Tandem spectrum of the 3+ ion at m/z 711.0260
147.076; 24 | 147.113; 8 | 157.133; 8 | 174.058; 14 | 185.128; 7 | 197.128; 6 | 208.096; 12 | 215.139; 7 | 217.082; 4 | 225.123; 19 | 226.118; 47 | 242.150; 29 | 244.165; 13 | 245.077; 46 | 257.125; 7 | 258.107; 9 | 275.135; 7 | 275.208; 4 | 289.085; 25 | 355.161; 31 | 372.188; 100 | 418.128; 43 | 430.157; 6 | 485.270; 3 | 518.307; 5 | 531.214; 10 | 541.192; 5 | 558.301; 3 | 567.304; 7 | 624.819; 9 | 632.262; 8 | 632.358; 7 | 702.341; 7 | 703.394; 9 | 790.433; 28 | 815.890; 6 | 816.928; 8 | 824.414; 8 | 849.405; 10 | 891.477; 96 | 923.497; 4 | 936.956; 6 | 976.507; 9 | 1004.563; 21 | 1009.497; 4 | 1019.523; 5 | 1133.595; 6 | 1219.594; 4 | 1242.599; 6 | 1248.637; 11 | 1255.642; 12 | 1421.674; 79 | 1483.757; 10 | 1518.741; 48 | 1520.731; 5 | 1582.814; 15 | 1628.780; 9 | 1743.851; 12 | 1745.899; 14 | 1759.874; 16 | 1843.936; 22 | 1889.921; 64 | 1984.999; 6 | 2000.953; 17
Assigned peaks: y1 at 147.076, y2 at 275.135, y3 at 372.188, y4 at 485.270, y8 at 1019.523, y10 at 1219.594, y16 at 1889.921, y17^2+ at 1009.497, b2 at 242.150, b15 at 1759.874, b17 at 1984.999, y2-18 at 257.125, y2-17 at 258.107, y3-17 at 355.161, y16-17^2+ at 936.956, y17-17 at 2000.953, b2-17 at 225.123, b14-18 at 1628.780, int GDQE at 430.157
Suggested sequence: LQGDQELKEAENKYLPQQ
Reliability: 99%
Alternative assignments: none
Modified residues: none; Formula: C92H147N25O33; Calculated monoisotopic mass: 2130.0593 Da; Mass error: -1.5 ppm; Intensity explained: 33%; Protein match: phosphoenolpyruvate mutase (NEMVEDRAFT_v1g189422, A7SG07); Location: 265-282; Precursor neutral mass: 2130.056 Da

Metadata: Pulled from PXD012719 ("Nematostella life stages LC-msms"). Sample from Nematostella vectensis. The peptides result from digestion with trypsin. The mass spectrometer used for acquisition was Q Exactive. Fragments with a clear isotope pattern were recalculated as singly charged ions.